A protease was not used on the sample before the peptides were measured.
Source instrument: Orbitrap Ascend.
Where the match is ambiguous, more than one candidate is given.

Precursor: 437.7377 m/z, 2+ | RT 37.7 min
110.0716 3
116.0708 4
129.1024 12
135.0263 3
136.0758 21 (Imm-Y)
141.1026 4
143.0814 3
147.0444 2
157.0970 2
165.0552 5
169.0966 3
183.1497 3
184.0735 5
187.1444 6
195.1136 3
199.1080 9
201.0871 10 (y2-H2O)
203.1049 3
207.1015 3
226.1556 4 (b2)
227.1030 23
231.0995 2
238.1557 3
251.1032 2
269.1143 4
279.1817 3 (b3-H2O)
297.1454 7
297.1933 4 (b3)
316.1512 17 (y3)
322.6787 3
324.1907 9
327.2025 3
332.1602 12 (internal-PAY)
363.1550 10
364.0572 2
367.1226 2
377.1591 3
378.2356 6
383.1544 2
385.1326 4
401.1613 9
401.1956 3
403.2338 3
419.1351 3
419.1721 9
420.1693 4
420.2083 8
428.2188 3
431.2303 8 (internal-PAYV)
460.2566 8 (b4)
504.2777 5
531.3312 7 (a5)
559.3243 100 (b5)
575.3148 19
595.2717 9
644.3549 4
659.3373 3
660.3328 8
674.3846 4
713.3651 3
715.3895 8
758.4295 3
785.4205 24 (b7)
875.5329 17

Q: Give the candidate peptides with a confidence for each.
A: KPAYVPEA
Probability: 98%
Runners-up: none in contention

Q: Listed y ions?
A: y3.

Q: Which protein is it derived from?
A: Numb-like protein (NUMBL, Q9Y6R0), residues 53 to 60.